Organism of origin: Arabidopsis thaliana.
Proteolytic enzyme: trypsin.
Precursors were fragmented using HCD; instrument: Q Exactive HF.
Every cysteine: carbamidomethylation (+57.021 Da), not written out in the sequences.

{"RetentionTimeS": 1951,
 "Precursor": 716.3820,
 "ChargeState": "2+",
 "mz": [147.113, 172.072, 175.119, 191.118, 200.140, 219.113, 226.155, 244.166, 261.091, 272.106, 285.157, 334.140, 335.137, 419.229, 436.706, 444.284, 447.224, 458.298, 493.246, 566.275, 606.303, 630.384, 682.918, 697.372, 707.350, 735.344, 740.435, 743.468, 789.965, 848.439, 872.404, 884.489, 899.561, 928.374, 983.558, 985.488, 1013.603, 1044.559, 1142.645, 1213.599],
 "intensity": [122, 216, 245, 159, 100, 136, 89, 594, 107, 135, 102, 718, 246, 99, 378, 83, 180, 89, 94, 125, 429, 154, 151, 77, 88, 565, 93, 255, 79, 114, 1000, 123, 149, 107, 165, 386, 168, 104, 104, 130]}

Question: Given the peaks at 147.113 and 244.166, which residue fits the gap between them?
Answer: The residue matching the gap of 97.053 is proline (P), residue mass 97.053.

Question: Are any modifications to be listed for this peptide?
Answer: None to report.

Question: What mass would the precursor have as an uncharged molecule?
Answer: Using (m/z − 1.00728) × 2, the mass is 1430.749 Da.

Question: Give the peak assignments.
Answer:
147.113 → y_1
244.166 → y_2
444.284 → y_4
630.384 → y_6
743.468 → y_7
899.561 → y_9
1013.603 → y_10
1142.645 → y_11
226.155 → y_2-H2O
272.106 → b_3-H2O

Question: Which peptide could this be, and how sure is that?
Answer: ASMENGVLSVTVPK 0.99

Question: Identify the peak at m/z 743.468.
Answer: m/z: 743.468 | Ion: y_7 | Description: the last 7 residues (LSVTVPK), charge 1+

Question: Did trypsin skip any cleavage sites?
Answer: None.

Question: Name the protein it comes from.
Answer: 17.4 kDa class I heat shock protein (HSP17.4A, P19036), residues 128 to 141 (not unique: other genes encoding it, 3).